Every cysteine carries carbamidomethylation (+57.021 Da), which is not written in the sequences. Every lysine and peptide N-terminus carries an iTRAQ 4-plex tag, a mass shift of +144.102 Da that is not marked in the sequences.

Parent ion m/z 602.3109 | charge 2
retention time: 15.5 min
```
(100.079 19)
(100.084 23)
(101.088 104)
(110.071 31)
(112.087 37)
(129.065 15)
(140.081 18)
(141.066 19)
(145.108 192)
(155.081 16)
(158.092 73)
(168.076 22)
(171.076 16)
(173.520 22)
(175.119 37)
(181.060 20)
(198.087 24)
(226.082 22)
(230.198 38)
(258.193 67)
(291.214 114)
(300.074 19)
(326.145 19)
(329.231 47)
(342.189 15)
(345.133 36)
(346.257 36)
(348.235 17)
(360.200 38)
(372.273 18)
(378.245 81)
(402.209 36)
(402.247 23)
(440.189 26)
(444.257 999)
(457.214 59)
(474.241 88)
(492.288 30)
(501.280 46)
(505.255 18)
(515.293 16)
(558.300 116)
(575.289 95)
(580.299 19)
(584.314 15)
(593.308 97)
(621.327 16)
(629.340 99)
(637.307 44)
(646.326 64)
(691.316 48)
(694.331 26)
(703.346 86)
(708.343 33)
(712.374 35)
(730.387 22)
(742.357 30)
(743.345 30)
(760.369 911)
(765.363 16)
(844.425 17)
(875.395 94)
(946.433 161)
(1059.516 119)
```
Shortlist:
1. LADGGATNQGR - 0.99
Chemical formula: C45[13C]3H82N17[15N]O18 | Theoretical neutral mass: 1202.6125 Da | Share of listed intensity explained: 75% | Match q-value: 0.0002 | Protein match: Galectin-3-binding protein (LGALS3BP, Q08380) | Protein positions: 26-36 | Precursor neutral mass: 1202.607 Da
Peak assignments:
```
(100.079 19) = n/a
(100.084 23) = n/a
(101.088 104) = n/a
(110.071 31) = n/a
(112.087 37) = R-NH3 immonium
(129.065 15) = internal GA
(140.081 18) = n/a
(141.066 19) = n/a
(145.108 192) = cleaved tag
(155.081 16) = n/a
(158.092 73) = y1-NH3
(168.076 22) = n/a
(171.076 16) = n/a
(173.520 22) = n/a
(175.119 37) = y1
(181.060 20) = n/a
(198.087 24) = n/a
(226.082 22) = n/a
(230.198 38) = a1
(258.193 67) = b1
(291.214 114) = n/a
(300.074 19) = n/a
(326.145 19) = n/a
(329.231 47) = b2
(342.189 15) = y3-H2O
(345.133 36) = n/a
(346.257 36) = n/a
(348.235 17) = n/a
(360.200 38) = y3
(372.273 18) = n/a
(378.245 81) = n/a
(402.209 36) = n/a
(402.247 23) = n/a
(440.189 26) = n/a
(444.257 999) = b3
(457.214 59) = y4-NH3
(474.241 88) = y4
(492.288 30) = n/a
(501.280 46) = b4
(505.255 18) = n/a
(515.293 16) = n/a
(558.300 116) = b5
(575.289 95) = y5
(580.299 19) = n/a
(584.314 15) = n/a
(593.308 97) = prec-H2O^2
(621.327 16) = n/a
(629.340 99) = b6
(637.307 44) = n/a
(646.326 64) = y6
(691.316 48) = n/a
(694.331 26) = n/a
(703.346 86) = y7
(708.343 33) = n/a
(712.374 35) = b7-H2O
(730.387 22) = b7
(742.357 30) = y8-H2O
(743.345 30) = y8-NH3
(760.369 911) = y8
(765.363 16) = n/a
(844.425 17) = b8
(875.395 94) = y9
(946.433 161) = y10
(1059.516 119) = n/a
```

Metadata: Source species: Homo sapiens. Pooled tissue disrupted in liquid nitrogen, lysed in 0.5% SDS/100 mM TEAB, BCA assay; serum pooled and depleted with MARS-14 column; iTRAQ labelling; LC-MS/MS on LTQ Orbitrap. Sample conditions: material: brain vessel tissue; groups in itraq mix: control and three intracranial aneurysm subgroups (pooled). Enzymatic digestion was performed using trypsin. Mass spectrometer LTQ Orbitrap, fragmentation HCD.